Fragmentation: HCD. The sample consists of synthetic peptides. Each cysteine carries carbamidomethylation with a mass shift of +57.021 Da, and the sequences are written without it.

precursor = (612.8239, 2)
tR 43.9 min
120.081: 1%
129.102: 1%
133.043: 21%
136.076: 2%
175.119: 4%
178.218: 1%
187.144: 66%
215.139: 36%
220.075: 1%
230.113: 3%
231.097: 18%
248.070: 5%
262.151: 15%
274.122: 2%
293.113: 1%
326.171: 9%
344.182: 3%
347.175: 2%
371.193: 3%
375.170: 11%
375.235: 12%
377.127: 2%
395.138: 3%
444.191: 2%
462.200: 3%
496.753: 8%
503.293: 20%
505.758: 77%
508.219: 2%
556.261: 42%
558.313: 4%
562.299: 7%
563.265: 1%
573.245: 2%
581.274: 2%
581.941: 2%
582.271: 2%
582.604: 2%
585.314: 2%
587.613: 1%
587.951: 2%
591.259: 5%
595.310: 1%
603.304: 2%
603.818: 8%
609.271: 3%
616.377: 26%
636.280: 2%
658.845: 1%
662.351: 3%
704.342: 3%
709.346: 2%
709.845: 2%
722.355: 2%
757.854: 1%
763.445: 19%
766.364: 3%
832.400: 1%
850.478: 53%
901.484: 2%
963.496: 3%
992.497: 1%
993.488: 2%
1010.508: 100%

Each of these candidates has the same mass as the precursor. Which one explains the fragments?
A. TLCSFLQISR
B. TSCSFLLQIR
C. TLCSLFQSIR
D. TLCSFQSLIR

Option A. The counts of b and y ions that match are 16 for A, 2 for B, 12 for C and 11 for D.

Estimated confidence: 99%
Fragment ions:
175.119 → y1
262.151 → y2
375.235 → y3
503.293 → y4
616.377 → y5
763.445 → y6
850.478 → y7
1010.508 → y8
505.758 → y8^2
562.299 → y9^2
215.139 → b2
375.170 → b3
462.200 → b4
609.271 → b5
722.355 → b6
963.496 → b8
992.497 → y8-H2O
993.488 → y8-NH3
496.753 → y8-H2O^2
444.191 → b4-H2O
591.259 → b5-H2O
704.342 → b6-H2O
832.400 → b7-H2O
187.144 → a2
347.175 → a3
581.274 → a5
603.818 → precursor-H2O^2
220.075 → CS-CO internal
248.070 → CS internal
274.122 → LC internal
377.127 → CSF-H2O internal
395.138 → CSF internal
508.219 → LCSF internal
120.081 → imm. F
133.043 → imm. C(cam)